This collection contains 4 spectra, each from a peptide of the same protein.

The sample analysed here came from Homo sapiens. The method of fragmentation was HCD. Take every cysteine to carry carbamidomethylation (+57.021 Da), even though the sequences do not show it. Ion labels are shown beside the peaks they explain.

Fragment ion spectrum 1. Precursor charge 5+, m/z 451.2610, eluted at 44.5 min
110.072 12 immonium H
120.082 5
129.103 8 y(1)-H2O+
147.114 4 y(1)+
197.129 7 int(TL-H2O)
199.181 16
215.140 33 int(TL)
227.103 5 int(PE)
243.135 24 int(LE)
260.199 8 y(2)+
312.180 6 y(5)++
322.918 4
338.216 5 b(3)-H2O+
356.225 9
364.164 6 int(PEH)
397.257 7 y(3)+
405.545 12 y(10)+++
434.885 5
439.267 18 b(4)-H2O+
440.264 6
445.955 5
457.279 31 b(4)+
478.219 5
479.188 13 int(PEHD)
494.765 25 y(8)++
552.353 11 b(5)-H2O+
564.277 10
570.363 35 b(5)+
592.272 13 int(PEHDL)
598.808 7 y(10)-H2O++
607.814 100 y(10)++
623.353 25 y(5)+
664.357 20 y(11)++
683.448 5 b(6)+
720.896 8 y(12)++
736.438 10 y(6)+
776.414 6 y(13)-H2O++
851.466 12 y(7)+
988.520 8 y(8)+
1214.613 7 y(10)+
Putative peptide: KVQTLLELLPEHDLPEHLK - high

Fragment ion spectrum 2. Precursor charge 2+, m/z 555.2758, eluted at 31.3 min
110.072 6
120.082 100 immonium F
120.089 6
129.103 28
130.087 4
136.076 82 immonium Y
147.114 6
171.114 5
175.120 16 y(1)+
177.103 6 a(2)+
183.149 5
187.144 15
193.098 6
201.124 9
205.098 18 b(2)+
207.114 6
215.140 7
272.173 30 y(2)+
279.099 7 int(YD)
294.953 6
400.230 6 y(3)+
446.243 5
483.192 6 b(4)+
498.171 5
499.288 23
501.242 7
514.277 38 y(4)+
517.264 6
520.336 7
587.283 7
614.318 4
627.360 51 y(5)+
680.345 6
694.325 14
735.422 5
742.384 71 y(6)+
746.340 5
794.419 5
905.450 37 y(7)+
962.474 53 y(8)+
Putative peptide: FGYDLNQPR - high

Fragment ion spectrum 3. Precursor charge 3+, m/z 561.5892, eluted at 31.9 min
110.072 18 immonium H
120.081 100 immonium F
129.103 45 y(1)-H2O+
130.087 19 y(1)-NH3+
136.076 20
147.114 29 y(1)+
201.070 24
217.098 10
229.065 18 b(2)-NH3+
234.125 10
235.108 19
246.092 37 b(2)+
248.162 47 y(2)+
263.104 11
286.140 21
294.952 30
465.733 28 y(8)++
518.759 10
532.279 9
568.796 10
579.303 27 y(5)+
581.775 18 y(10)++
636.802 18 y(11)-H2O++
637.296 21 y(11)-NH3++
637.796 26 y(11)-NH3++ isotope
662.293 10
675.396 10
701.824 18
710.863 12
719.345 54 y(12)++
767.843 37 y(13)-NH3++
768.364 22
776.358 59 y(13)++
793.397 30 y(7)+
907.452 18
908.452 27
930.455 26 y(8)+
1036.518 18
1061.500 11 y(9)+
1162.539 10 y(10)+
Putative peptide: MNFQTMHN(deam)VTTETK - high

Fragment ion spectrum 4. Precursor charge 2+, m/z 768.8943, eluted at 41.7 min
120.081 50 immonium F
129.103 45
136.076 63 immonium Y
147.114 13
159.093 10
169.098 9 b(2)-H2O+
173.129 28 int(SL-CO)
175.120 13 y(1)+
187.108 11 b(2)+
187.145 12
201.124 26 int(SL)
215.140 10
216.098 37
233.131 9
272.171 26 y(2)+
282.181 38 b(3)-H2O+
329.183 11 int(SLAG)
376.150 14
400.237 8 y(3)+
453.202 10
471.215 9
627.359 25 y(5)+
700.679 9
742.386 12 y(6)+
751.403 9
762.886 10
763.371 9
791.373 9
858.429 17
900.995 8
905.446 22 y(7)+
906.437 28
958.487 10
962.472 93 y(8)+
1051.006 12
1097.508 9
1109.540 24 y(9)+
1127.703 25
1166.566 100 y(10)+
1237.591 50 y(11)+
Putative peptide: VSLAGFGYDLNQPR - high

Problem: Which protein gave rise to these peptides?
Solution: Lactosylceramide alpha-2,3-sialyltransferase (ST3GAL5, Q9UNP4).

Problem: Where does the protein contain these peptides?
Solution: KVQTLLELLPEHDLPEHLK (170-188), VSLAGFGYDLNQPR (356-369), FGYDLNQPR (361-369), MNFQTMHNVTTETK (383-396).

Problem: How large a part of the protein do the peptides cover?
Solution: 47 of 418 residues; coverage 11%.